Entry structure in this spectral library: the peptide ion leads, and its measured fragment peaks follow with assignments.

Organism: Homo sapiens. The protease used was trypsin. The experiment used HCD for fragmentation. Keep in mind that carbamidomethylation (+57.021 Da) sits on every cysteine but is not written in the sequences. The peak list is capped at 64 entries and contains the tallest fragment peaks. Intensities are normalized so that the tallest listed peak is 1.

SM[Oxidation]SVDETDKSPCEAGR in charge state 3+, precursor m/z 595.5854
776.338=1.000 <y7>
775.839=0.769 <y14^2>
689.302=0.689 <y6>
682.791=0.487 <y12^2>
235.074=0.411 <b2>
154.050=0.395
143.081=0.210
732.325=0.202 <y13^2>
129.102=0.196
345.153=0.192 <y6^2>
136.039=0.192
625.275=0.158 <y11^2>
171.076=0.155 <b2-64>
159.112=0.133 <internal SV-28>
767.335=0.131 <y14-17^2>
560.751=0.128 <y10^2>
322.108=0.115 <b3>
304.095=0.111 <b3-18>
766.832=0.108 <y14-18^2>
200.037=0.107
904.425=0.099 <y8>
303.178=0.096 <y3>
218.048=0.091
245.076=0.088 <internal DE>
388.671=0.088 <y7^2>
574.254=0.085 <parent-64^3>
1019.452=0.085 <y9>
862.372=0.077
1120.511=0.077 <y10>
302.136=0.071 <internal SVD>
592.250=0.066 <y5>
432.218=0.062 <y4>
452.721=0.062 <y8^2>
244.128=0.060 <internal DK>
616.267=0.057 <y11-18^2>
673.786=0.057 <y12-18^2>
568.252=0.056
403.163=0.054 <b4-18>
1364.556=0.052 <y12>
189.087=0.051 <internal TD-28>
375.171=0.048
758.324=0.045 <y7-18>
258.106=0.043 <b3-64>
1020.472=0.042
674.277=0.040 <y12-17^2>
226.120=0.039
187.107=0.039 <internal SV>
817.308=0.038
676.277=0.035
175.119=0.035 <y1>
217.083=0.034 <internal TD>
346.122=0.033 <internal DET>
589.586=0.032 <parent-18^3>
345.659=0.032
818.139=0.031
683.769=0.030
658.273=0.029
510.218=0.029
507.741=0.028
545.574=0.027
502.233=0.027
328.114=0.026 <internal DET-18>
1436.222=0.025
551.753=0.024 <y10-18^2>
Est. probability: 0.99

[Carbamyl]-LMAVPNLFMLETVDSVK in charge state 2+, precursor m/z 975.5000
359.173=1.000 <b3>
288.136=0.791 <b2>
1492.763=0.782 <y13>
120.080=0.230 <Imm-F>
157.096=0.167 <b1>
129.102=0.160 <a1>
212.102=0.151 <internal PN>
147.112=0.140 <y1>
325.185=0.130 <internal PNL>
1168.586=0.128 <y10>
417.177=0.124
136.075=0.123
1437.714=0.112
971.522=0.110
175.118=0.099
304.095=0.095
458.241=0.095 <b4>
777.393=0.091 <y7>
648.359=0.087 <y6>
315.131=0.081
228.134=0.057 <internal NL>
694.290=0.057
1160.574=0.055
1043.567=0.053
173.055=0.052
972.513=0.050
260.141=0.049 <a2>
243.133=0.049 <internal LE>
201.122=0.049 <internal TV>
1436.710=0.047
1041.544=0.047
1042.562=0.047
1021.513=0.046 <y9>
1281.664=0.045 <y11>
130.086=0.045 <y1-17>
564.245=0.044
1197.656=0.044
1051.555=0.044
242.148=0.043
970.510=0.042
1591.799=0.041
1329.692=0.040
749.336=0.039
229.117=0.038
277.117=0.038
1090.554=0.038
716.380=0.038 <internal PNLFML>
890.475=0.038 <y8>
1293.658=0.038
1289.692=0.037
442.274=0.036
245.129=0.036 <internal ML>
419.177=0.036
944.502=0.035
326.169=0.035
448.240=0.034 <y4>
203.084=0.034 <internal MA>
801.393=0.033
693.288=0.033
215.138=0.033 <internal LE-28>
695.304=0.032
199.106=0.032
254.149=0.032
181.096=0.032
Est. probability: 0.99

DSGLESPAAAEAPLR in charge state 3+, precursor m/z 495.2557
456.299=1.000 <y4>
585.344=0.785 <y5>
656.382=0.695 <y6>
385.261=0.588 <y3>
727.421=0.550 <y7>
175.074=0.290 <a2>
242.080=0.273 <b3-18>
175.121=0.247 <y1>
798.460=0.232 <y8>
895.512=0.205 <y9>
368.235=0.191 <y3-17>
589.256=0.170 <b6>
201.090=0.163 <internal AE>
185.058=0.160 <b2-18>
169.100=0.151 <internal PA>
757.343=0.149 <b8>
260.091=0.139 <b3>
143.120=0.130 <internal GL-28>
571.244=0.129 <b6-18>
203.069=0.128 <b2>
130.052=0.103
828.388=0.098 <b9>
240.138=0.096 <internal PAA>
171.115=0.094 <internal GL>
567.335=0.089 <y5-18>
256.133=0.087 <internal SPA>
173.094=0.084 <internal AE-28>
439.274=0.080 <y4-17>
141.104=0.080 <internal PA-28>
355.163=0.075 <b4-18>
327.170=0.072 <internal SPAA>
115.089=0.071 <internal AA-28>
345.181=0.070 <a4>
982.546=0.066 <y10>
739.334=0.063 <b8-18>
272.127=0.061 <internal AAE>
502.222=0.060 <b5>
143.084=0.060 <internal AA>
367.166=0.059
193.135=0.059 <y3^2>
373.177=0.059 <b4>
288.207=0.054 <y2>
387.192=0.053 <internal SGLE>
183.152=0.052
311.175=0.051 <internal PAAA>
155.084=0.049
440.219=0.046 <internal PAAAE>
185.094=0.046 <internal SP>
157.063=0.045
296.128=0.042
243.137=0.042 <internal LE>
474.228=0.041 <a5>
568.329=0.040
810.374=0.040 <b9-18>
442.200=0.039
438.202=0.039
448.261=0.039 <y9^2>
369.181=0.038 <internal AEAP>
115.052=0.024
157.099=0.023 <internal SP-28>
300.159=0.023 <internal GLE>
258.148=0.023 <internal SGL>
484.207=0.023 <b5-18>
553.232=0.022
Est. probability: 0.99